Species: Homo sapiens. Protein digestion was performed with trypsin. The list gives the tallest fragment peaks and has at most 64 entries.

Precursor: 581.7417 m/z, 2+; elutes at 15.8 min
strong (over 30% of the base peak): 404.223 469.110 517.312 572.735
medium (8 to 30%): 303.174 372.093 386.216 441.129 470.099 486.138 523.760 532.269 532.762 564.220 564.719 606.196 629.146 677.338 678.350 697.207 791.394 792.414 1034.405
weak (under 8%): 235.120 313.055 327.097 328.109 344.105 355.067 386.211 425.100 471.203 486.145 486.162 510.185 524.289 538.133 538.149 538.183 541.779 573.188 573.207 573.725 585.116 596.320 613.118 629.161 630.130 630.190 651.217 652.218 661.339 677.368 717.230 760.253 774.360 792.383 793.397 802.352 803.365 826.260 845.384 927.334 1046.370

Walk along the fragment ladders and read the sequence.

The precursor at m/z 581.7417 with charge 2+ has a neutral mass of 1161.469 Da.

y series, read from the C-terminus, beginning at water plus a proton (19.018):
y2 303.174: +284.156 = a gap that may be Q + R (this step gives no order)
y3 404.223: +101.049 = T
y4 517.312: +113.089 = L/I
y5 677.338: +160.026 = C(+57.02)
y6 791.394: +114.056 = N
y7 1034.405: +243.011 = Y(+79.97)
MH+ exceeds the last y ion by 128.07, corresponding to Q

b ions in order from the N-terminus, measured from a proton (1.007):
b(n) 372.093: +371.086 = residues left unassigned
b(n) 486.138: +114.045 = N

That gives QY[+79.9663]NC[+57.0215]LT{284.156}; these steps do not settle the rest. Each L may be isoleucine.

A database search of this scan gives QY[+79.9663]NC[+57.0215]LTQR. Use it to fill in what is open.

QR accounts for the 284.156 gap (calc. 284.160).
Calculated mass 1161.464 Da; observed 1161.469 Da.

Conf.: high, 99%
Annotation: 303.17 -> y2 | 344.11 -> a2 | 355.07 -> b2-NH3 | 372.09 -> b2 | 386.22 -> y3-H2O | 404.22 -> y3 | 469.11 -> b3-NH3 | 486.14 -> b3 | 517.31 -> y4 | 572.74 -> prec-H2O++ | 629.15 -> b4-NH3 | 677.34 -> y5 | 774.36 -> y6-NH3 | 791.39 -> y6 | 1034.41 -> y7